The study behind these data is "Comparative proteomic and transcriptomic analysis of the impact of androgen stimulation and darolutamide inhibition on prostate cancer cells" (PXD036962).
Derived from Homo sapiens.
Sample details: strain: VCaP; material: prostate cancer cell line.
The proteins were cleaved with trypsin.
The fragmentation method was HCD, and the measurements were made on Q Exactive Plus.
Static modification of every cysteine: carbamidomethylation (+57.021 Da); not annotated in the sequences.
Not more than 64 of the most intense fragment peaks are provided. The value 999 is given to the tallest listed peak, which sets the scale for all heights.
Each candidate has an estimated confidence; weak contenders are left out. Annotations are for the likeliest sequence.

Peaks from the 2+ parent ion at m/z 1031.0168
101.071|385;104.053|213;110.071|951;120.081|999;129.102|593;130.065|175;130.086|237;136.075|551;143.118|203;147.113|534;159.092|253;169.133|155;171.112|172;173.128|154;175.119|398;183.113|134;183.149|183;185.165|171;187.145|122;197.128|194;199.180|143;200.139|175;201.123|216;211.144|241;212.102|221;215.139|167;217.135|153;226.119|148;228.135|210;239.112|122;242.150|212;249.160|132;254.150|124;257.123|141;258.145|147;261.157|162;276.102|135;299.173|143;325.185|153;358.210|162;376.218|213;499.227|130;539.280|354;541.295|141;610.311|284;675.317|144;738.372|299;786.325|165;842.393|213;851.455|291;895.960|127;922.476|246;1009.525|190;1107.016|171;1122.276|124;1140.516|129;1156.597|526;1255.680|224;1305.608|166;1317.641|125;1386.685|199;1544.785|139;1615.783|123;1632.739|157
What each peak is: {"147.11": "y_1", "376.22": "y_4", "539.28": "y_5", "610.31": "y_6", "738.37": "y_8", "851.46": "y_9", "1009.53": "y_11", "1156.60": "y_12", "1255.68": "y_13", "1544.79": "y_16", "171.11": "b_2", "129.10": "y_1-H2O", "130.09": "y_1-NH3", "200.14": "y_2-H2O", "201.12": "y_2-NH3", "358.21": "y_4-H2O", "499.23": "b_6-H2O", "1305.61": "b_14-H2O", "143.12": "a_2", "242.15": "internal-ALG", "104.05": "immonium M", "120.08": "immonium F", "136.08": "immonium Y"}
What it could be:
#1 AVMGASAAM(ox)VFSALGAAYGTAK: 65%
#2 AVM(ox)GASAAMVFSALGAAYGTAK: 30%
Positional isomers that this scan does not fully resolve.
Protein match: V-type proton ATPase 16 kDa proteolipid subunit c (ATP6V0C, P27449)
Residues: 15-36